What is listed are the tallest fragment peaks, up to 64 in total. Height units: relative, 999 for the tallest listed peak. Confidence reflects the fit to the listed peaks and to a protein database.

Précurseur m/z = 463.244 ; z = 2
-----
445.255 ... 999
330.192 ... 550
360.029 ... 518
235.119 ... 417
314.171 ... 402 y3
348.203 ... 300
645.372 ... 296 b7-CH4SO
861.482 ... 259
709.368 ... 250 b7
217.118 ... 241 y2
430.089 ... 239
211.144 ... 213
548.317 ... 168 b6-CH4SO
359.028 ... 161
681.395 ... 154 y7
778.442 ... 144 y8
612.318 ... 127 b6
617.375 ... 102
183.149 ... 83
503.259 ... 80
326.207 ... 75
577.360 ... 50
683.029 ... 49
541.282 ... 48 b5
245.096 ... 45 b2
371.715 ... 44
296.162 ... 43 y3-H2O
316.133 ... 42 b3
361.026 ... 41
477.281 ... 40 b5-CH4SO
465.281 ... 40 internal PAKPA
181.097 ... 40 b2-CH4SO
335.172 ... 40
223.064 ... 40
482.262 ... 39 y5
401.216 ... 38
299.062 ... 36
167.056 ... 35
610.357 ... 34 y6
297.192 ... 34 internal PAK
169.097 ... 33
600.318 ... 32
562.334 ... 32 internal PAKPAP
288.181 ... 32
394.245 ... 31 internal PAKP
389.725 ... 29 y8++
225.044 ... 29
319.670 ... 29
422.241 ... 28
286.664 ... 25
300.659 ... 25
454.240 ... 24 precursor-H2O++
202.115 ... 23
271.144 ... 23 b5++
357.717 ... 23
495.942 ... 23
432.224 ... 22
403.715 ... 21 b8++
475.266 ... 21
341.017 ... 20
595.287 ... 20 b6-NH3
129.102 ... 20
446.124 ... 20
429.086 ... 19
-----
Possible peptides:
  M(+15.99)PAKPAPPT: 0.99
Formula: C41H68N10O12S | Monoisotopic mass: 924.4739 Da | Cleavages seen: 8 of 8 | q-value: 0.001 | Organism: Homo sapiens | Stretches of unproven order: none

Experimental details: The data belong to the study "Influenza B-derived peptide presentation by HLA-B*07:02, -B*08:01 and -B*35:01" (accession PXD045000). The sample was prepared from Homo sapiens. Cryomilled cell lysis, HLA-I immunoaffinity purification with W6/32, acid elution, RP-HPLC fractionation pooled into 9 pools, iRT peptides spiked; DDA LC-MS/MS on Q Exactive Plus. Experimental condition: strain: C1R.B*35:01; material: B-lymphoblastoid cells; genotype: transfected with HLA-B*35:01; treatment: uninfected; extract: HLA class I peptides immunopurified with W6/32 antibody; fraction: pool 6. The samples were not digested with a protease.